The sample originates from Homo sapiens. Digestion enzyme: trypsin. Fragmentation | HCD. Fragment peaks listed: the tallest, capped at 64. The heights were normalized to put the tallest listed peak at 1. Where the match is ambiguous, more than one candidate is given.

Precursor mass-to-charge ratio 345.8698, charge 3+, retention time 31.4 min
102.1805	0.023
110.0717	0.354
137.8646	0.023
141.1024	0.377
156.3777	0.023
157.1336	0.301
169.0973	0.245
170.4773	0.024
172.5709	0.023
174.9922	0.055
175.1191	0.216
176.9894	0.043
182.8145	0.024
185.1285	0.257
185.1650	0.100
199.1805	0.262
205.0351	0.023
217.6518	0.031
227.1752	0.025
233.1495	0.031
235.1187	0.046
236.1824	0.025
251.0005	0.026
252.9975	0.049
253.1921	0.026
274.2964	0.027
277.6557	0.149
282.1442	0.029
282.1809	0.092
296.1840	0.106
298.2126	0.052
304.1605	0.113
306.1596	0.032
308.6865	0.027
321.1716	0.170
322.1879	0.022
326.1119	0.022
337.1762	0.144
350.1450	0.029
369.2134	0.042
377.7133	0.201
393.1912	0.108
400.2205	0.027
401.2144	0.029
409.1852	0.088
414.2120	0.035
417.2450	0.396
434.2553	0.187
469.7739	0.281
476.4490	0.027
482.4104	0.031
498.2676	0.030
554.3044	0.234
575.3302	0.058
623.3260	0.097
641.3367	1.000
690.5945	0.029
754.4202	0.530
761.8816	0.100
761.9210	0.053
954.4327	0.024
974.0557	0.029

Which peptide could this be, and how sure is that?
PALISHLER
Confidence: 99%
Other contenders: none

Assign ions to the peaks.
imm H (110.0717), a2 (141.1024), int AL-CO (157.1336), b2 (169.0973), y1 (175.1191), int AL (185.1285), int LI-CO (199.1805), int LI (227.1752), y4 2+ (277.6557), b3 (282.1809), int ALI (298.2126), y2 (304.1605), y5 2+ (321.1716), y6 2+ (377.7133), y3-NH3 (400.2205), y3 (417.2450), y7 2+ (434.2553), y8 2+ (469.7739), y4 (554.3044), y5-H2O (623.3260), y5 (641.3367), y6 (754.4202)

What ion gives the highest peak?
Assignment for m/z 641.3367: y5, i.e. the last 5 residues (SHLER), charge 1+.

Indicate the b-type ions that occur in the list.
b2 and b3.